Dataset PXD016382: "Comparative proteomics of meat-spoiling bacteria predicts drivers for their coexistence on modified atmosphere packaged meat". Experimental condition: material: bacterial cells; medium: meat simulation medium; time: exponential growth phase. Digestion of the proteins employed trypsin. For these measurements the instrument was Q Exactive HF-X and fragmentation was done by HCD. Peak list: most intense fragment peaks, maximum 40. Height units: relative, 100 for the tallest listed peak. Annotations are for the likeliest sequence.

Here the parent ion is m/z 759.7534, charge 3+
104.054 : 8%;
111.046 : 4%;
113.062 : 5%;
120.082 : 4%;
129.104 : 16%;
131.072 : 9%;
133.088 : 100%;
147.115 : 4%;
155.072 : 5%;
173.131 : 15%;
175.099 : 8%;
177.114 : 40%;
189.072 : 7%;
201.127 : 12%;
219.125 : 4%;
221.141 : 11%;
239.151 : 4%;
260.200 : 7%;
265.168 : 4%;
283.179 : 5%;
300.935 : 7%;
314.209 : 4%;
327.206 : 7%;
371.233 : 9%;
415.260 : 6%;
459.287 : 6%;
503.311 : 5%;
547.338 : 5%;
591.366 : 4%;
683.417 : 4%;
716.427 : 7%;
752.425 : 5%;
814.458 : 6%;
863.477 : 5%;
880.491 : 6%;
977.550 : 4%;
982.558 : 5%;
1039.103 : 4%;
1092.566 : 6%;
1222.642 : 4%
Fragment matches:
ion	m/z
b(3)-H2O++	177.114
b(3)+	371.233
imm M	104.054
y(2)+	260.200
y(7)+	880.491
b(7)+	814.458
y(6)+	752.425
y(10)+	1222.642
b(6)+	683.417
Suggested sequence: IKELAQMIQNDIQYDLTKL (0.90)
Formula: C101H169N25O32S
Explained intensity: 23%
Backbone bonds with an ion: 7 of 18
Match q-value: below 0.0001
Organism: Leuconostoc gelidum
Residues the ladder does not order: I1-E3, L4-Q6, I8-Q9, N10-I12, Y14-T17, K18-L19